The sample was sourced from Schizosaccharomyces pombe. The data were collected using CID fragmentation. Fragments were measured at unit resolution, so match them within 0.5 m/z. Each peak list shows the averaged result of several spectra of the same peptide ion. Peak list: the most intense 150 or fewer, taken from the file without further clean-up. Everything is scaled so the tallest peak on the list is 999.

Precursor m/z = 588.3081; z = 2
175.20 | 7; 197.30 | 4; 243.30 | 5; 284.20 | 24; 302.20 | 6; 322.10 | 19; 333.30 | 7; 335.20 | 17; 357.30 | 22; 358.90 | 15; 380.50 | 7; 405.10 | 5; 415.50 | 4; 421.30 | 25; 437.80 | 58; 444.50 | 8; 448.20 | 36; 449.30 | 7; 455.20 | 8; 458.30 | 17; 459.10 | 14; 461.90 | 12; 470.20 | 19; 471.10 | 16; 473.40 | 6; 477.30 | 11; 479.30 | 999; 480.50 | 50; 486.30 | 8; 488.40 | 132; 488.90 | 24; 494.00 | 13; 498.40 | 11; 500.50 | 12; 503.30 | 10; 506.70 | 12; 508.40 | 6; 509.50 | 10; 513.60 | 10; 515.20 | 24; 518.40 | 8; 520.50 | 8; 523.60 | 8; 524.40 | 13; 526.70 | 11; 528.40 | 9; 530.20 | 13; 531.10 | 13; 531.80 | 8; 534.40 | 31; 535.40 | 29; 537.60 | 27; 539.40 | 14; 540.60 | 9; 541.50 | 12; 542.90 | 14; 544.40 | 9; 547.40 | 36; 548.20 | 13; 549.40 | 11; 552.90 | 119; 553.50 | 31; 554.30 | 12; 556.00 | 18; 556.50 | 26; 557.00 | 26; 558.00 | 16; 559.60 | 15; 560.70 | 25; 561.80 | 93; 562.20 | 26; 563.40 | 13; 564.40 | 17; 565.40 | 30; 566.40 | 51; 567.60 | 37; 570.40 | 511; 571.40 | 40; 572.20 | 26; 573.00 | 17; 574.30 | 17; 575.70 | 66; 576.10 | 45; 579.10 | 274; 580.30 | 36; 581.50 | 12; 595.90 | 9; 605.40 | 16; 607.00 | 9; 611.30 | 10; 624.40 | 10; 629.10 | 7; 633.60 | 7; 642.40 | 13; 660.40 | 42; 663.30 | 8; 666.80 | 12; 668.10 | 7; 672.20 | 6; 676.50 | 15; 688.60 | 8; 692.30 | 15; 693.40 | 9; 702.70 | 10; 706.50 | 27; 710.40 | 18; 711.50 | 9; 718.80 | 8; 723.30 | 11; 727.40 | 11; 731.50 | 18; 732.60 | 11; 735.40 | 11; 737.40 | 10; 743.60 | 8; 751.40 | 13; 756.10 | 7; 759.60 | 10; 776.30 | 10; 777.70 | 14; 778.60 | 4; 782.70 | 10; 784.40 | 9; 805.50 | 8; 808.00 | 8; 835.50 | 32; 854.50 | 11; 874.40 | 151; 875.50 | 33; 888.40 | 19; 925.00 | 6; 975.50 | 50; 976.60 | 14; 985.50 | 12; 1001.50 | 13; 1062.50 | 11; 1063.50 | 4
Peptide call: ISTPTEVLC(+57.02)R 0.99
PTMs: carbamidomethylation on C9
Formula: C49H86N14O17S
Matched intensity: 41%
Protein: Casein kinase I homolog hhp1 (hhp1, P40235)
Residues: 235-244
Taxon: Schizosaccharomyces pombe
Order not fixed by the main ion series: I1-S2, P4-E6, L8-R10
Peak identities: b3-18 at 284.20, y7^2 at 437.80, y3 at 448.20, y3 M+1 at 449.30, y8-18^2 at 479.30, y8^2 at 488.40, y4 at 547.40, p-18^2 at 579.10, y7 at 874.40, y7 M+1 at 875.50, y8 at 975.50, y8 M+1 at 976.60